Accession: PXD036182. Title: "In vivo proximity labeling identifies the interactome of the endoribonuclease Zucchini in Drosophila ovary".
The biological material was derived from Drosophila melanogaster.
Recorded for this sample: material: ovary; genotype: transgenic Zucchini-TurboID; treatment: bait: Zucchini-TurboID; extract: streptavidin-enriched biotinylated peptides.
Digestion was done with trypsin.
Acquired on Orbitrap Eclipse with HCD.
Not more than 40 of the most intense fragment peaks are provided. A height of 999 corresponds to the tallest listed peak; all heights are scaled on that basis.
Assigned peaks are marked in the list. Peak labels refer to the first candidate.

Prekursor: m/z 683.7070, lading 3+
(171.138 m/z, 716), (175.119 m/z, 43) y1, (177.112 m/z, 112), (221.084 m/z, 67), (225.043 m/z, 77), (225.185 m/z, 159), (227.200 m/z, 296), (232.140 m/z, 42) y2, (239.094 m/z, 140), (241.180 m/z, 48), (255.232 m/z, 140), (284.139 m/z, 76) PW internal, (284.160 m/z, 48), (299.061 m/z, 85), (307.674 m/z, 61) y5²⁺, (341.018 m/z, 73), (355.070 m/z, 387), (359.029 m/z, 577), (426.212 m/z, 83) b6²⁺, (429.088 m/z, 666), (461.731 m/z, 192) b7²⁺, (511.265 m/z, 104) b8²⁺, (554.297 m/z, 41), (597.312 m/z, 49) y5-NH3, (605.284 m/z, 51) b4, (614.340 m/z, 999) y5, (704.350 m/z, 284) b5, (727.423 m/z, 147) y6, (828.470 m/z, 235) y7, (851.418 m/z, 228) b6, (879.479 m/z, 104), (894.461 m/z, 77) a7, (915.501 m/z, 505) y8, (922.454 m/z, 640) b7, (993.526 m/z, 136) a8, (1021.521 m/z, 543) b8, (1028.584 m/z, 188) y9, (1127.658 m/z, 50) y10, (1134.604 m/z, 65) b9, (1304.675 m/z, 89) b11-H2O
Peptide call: RDWFVFAVLSTLPWVGR 0.99
Formula: C100H145N25O22
Share of listed intensity explained: 57%
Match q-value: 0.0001
Protein: Nuclear cap-binding protein subunit 1 (Cbp80, Q7K4N3)
Protein positions: 169-185
Protein's organism: Drosophila melanogaster
Observed mass: 2048.099 Da
Order taken from the database: R1-F4, P13-V15